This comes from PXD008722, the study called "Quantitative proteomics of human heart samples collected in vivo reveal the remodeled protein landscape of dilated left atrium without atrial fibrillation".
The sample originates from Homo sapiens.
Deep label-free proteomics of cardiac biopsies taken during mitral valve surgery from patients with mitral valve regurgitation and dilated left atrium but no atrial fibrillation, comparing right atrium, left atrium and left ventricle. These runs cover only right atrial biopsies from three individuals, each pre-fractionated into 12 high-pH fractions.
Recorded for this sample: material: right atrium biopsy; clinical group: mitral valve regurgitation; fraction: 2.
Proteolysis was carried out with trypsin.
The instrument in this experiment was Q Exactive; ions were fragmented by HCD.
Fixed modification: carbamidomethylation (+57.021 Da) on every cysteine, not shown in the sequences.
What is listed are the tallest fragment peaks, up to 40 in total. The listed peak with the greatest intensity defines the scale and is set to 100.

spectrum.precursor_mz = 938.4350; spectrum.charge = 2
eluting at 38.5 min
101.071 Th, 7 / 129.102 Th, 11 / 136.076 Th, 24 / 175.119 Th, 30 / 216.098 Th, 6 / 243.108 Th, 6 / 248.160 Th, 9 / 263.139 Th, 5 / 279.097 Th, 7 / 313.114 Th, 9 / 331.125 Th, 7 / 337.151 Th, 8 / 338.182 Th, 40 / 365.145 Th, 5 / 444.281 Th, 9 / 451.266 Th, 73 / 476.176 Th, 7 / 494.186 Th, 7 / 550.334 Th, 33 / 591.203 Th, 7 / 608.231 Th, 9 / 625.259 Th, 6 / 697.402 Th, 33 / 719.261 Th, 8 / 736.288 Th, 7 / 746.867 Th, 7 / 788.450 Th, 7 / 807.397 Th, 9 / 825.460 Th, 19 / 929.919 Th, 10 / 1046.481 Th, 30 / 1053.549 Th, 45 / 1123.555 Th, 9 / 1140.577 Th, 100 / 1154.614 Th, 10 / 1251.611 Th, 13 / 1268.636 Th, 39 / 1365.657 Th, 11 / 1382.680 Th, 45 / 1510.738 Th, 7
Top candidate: YN(+0.98)SQNQSNNQFVLYR - very strong, 98%
Formula: C81H118N24O28
Precursor mass error: +0.4 ppm
Explained intensity: 85%
Backbone bonds with an ion: 12 of 14
Source protein: Kininogen-1 (KNG1, P01042)
Protein positions: 44-58
Protein's organism: Homo sapiens
Residues the ladder does not order: Y1-N2
Explained peaks:
101.071	imm Q
136.076	imm Y
175.119	y1+
216.098	int. SQ
243.108	int. QN
279.097	b2+
313.114	int. N(+0.98)SQ-H2O
331.125	int. N(+0.98)SQ
338.182	y2+
451.266	y3+
476.176	b4-H2O+
494.186	b4+
550.334	y4+
591.203	b5-NH3+
608.231	b5+
697.402	y5+
719.261	b6-NH3+
736.288	b6+
746.867	y12-H2O++
825.460	y6+
929.919	p-NH3++
1053.549	y8+
1123.555	y9-NH3+
1140.577	y9+
1251.611	y10-NH3+
1268.636	y10+
1365.657	y11-NH3+
1382.680	y11+
1510.738	y12+